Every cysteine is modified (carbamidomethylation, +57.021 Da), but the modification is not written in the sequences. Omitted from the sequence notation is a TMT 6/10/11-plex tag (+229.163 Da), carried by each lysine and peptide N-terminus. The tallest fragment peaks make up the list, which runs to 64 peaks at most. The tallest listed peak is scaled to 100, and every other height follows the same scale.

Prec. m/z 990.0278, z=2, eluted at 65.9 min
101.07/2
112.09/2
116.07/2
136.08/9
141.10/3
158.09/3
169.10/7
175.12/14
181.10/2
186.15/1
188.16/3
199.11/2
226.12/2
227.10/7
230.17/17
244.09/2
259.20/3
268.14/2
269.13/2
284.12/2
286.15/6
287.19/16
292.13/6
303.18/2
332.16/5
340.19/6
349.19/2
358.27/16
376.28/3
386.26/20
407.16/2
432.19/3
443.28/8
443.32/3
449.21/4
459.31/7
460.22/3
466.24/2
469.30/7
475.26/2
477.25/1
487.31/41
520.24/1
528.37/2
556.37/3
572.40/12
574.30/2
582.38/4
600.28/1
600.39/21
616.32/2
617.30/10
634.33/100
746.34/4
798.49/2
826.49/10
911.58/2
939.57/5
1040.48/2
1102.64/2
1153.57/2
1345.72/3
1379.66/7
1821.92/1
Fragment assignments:
ion	m/z
imm(Q)	101.07
imm(R-NH3)	112.09
imm(Y)	136.08
int(PA-CO)	141.10
y1-NH3	158.09
int(PA)	169.10
y1	175.12
int(PE-CO)	199.11
int(PE)	227.10
whole tag	230.17
int(QD)	244.09
a1	259.20
int(DPA)	284.12
y2-NH3	286.15
b1	287.19
int(YQ)	292.13
y2	303.18
int(PAY)	332.16
int(LPE)	340.19
a2	358.27
b2	386.26
int(YQD)	407.16
y3-NH3	449.21
a3	459.31
int(PAYQ)	460.22
y3	466.24
b3-H2O	469.30
b3	487.31
int(LYQD)	520.24
a4	572.40
b4-H2O	582.38
b4	600.39
y5-NH3	617.30
y5	634.33
int(PELYQD)	746.34
a6	798.49
b6	826.49
a7	911.58
b7	939.57
y8	1040.48
b8	1102.64
y9	1153.57
b10	1345.72
y11	1379.66
Matches: {"GVTLPELYQDPAYQR": "99%"}
Modified residues: only the fixed ones | Precursor mass error: +2.4 ppm | Matched intensity: 89% | From protein: Carnitine O-palmitoyltransferase 2, mitochondrial (Cpt2, P52825) | Location: 567-581 | Organism: Mus musculus | Neutral mass: 1978.041 Da

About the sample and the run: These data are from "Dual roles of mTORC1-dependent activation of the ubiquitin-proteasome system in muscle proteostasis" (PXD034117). This sample is of Mus musculus origin. The sample: material: skeletal muscle. Protease used: trypsin. The experiment used Q Exactive HF as its mass spectrometer.